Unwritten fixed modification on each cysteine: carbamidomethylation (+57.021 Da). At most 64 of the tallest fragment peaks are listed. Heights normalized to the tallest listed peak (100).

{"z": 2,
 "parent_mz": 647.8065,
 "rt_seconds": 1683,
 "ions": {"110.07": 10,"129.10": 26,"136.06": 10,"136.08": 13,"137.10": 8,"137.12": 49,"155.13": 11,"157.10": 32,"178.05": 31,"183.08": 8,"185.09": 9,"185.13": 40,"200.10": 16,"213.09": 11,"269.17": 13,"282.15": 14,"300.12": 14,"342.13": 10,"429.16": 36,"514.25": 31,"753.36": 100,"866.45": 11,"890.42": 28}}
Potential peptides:
1. SPDELPSAGGDGGK(+8.01): high
Elemental formula: C46[13C]6H83N13[15N]2O23 | Mass error: +4.3 ppm | Share of listed intensity explained: 56% | Bond coverage: 6 of 13 | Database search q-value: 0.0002 | Protein: Protein diaphanous homolog 1 (DIAPH1, O60610)
Peak identities: 137.12 -> y1-H2O | 155.13 -> y1 | 157.10 -> a2 | 185.09 -> b2 | 213.09 -> internal PD | 269.17 -> y3 | 300.12 -> b3 | 342.13 -> internal PDE | 429.16 -> b4 | 753.36 -> y9 | 866.45 -> y10

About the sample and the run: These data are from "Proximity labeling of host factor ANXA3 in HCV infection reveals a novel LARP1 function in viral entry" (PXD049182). Sample details: organism: Homo sapiens; hepatitis C virus; strain: Huh7.5; material: cell lysate streptavidin pull-down; extract: biotinylated proteins, streptavidin enrichment, in-gel trypsin digest. The peptides result from digestion with trypsin. Fragment spectra were generated by HCD and measured on Q Exactive.